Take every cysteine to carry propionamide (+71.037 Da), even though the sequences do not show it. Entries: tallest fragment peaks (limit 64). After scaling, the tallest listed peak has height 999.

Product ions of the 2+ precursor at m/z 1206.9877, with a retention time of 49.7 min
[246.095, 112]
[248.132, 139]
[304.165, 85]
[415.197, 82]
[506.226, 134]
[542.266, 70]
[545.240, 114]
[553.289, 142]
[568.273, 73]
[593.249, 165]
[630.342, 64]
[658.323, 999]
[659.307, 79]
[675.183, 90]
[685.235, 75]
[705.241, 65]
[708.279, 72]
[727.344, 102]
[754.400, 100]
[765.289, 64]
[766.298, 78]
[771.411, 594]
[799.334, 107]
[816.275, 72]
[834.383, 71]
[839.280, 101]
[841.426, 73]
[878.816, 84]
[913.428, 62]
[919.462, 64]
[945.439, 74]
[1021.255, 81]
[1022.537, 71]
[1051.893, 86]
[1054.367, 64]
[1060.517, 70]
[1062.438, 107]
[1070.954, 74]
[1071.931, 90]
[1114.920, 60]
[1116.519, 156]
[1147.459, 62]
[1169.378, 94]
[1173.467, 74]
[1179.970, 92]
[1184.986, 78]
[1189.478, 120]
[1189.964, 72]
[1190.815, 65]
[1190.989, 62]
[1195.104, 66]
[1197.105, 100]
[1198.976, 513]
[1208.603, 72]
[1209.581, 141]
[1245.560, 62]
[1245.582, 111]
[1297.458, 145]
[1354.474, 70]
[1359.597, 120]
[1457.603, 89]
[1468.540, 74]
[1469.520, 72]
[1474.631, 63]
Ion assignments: 304.165 (y(2)), 506.226 (y(4)), 545.240 (b(5)), 593.249 (y(5)), 658.323 (b(6)), 708.279 (y(6)), 765.289 (y(7)), 771.411 (b(7)), 945.439 (b(8)), 1054.367 (y(9)), 1116.519 (b(10)), 1169.378 (y(10)), 1297.458 (y(11)), 1354.474 (y(12)), 1359.597 (b(12)), 1457.603 (b(13)-NH3), 1468.540 (y(13)), 1474.631 (b(13))
Assignment: CVAEALLCNGQDDCGDSSDER (confidence 99%)
Modifications: only the fixed ones
Formula: C92H149N29O41S3
Monoisotopic mass: 2411.9628 Da
Mass error: -0.8 ppm
Share of listed intensity explained: 42%
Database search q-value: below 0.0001
Protein match: Prolow-density lipoprotein receptor-related protein 1 (LRP1, Q07954)
Location: 2917-2937
Observed mass: 2411.961 Da

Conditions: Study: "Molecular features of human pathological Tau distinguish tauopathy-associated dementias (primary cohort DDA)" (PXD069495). Source species: Homo sapiens. Recorded for this sample: material: cerebral cortex; clinical group: chronic traumatic encephalopathy; extract: sarkosyl-insoluble fraction. The protease here was trypsin. The instrument used was timsTOF Pro.